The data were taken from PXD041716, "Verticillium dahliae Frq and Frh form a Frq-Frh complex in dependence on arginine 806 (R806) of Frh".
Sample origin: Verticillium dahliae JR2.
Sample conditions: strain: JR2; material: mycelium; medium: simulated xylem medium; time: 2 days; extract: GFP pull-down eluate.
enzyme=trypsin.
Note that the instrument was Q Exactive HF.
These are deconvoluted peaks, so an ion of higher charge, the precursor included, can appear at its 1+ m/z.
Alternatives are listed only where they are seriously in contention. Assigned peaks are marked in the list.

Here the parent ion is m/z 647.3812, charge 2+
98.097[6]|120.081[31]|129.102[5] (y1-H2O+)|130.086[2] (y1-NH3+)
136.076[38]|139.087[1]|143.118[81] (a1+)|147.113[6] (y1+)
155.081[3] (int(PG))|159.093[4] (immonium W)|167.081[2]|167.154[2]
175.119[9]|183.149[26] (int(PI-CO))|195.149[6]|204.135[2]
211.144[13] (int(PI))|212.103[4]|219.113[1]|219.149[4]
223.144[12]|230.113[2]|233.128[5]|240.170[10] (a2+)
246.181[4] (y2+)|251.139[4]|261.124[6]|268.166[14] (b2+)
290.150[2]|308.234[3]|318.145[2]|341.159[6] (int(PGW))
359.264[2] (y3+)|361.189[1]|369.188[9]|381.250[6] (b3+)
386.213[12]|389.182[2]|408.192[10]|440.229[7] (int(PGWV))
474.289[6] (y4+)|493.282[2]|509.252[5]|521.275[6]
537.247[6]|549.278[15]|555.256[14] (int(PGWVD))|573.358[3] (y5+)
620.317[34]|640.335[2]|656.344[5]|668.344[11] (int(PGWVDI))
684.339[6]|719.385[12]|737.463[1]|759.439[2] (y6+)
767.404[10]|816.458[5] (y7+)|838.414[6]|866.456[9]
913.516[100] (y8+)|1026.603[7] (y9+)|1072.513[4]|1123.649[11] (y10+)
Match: [Carbamidomethyl]-LPIPGWVDIVK 0.85
Modified residues: carbamidomethylation on the N-terminus | Monoisotopic mass: 1292.7493 Da | Precursor mass error: -1.1 ppm | Matched intensity: 54% | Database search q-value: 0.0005 | From protein: 40S ribosomal protein S19 (BJF96_g7062, A0A2J8BY13) | Position in protein: 29-39 | Protein's organism: Verticillium dahliae